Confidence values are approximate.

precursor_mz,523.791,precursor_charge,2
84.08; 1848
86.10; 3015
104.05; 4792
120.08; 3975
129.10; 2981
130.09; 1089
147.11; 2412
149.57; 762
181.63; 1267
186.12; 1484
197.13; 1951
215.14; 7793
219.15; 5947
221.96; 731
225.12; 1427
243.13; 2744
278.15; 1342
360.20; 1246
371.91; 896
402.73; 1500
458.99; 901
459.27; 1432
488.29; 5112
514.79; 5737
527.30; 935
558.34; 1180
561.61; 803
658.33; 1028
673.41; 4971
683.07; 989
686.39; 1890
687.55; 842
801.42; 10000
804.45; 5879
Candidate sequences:
1) ELMGKPLMK (0.99)
Modifications: none
Theoretical neutral mass: 1045.5664 Da
Intensity explained: 61%
Bonds covered: 6 of 8
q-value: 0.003
Measured neutral mass: 1045.567 Da
Order not fixed by the main ion series: G4-K5, P6-L7
Annotated peaks:
84.08; 1848 = immonium K-NH3
86.10; 3015 = immonium L/I
104.05; 4792 = immonium M
120.08; 3975 = ?
129.10; 2981 = y1-H2O
130.09; 1089 = y1-NH3
147.11; 2412 = y1
149.57; 762 = ?
181.63; 1267 = ?
186.12; 1484 = GK internal
197.13; 1951 = ?
215.14; 7793 = a2
219.15; 5947 = ?
221.96; 731 = ?
225.12; 1427 = b2-H2O
243.13; 2744 = b2
278.15; 1342 = y2
360.20; 1246 = ?
371.91; 896 = ?
402.73; 1500 = y7++
458.99; 901 = ?
459.27; 1432 = y8++
488.29; 5112 = y4
514.79; 5737 = precursor-H2O++
527.30; 935 = ?
558.34; 1180 = ?
561.61; 803 = ?
658.33; 1028 = ?
673.41; 4971 = y6
683.07; 989 = ?
686.39; 1890 = ?
687.55; 842 = ?
801.42; 10000 = ?
804.45; 5879 = y7

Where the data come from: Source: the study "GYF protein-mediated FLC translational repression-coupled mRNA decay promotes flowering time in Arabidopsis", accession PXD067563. Organism(s): Arabidopsis thaliana. Experimental condition: material: seedlings; time: 1 week old; genotype: wild type; treatment: GFP-Trap pull-down; extract: GFP-Trap immunoprecipitate, on-bead digest. Enzymatic digestion was performed using trypsin. Tandem mass spectra were obtained on Orbitrap Eclipse by means of HCD fragmentation.